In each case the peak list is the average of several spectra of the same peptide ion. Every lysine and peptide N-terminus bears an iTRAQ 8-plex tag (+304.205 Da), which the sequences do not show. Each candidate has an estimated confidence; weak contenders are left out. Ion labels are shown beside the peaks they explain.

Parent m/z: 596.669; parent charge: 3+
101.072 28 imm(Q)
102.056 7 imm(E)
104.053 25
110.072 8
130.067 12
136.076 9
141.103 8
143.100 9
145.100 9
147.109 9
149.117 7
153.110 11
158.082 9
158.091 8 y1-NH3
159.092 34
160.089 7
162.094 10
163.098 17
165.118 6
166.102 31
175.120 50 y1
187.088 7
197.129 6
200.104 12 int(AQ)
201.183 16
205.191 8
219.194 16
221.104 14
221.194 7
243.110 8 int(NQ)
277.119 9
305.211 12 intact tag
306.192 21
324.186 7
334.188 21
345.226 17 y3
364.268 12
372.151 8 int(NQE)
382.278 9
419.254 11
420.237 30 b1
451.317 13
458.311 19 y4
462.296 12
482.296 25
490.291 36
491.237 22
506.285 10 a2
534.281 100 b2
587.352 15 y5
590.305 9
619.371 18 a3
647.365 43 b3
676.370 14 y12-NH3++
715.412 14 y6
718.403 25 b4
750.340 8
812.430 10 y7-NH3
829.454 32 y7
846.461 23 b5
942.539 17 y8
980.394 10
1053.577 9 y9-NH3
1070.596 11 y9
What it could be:
* DNIAQLNQEIAVR	confident
PTMs: only the fixed ones
Elemental formula: C69[13C]7H130N23[15N]O25
Cleavages seen: 11 of 12
Protein match: Aerobic respiration control sensor protein ArcB (arcB, P0AEC3)
Protein positions: 110-122
Taxon: Escherichia coli

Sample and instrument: Sample: Escherichia coli. The fragments were produced by HCD.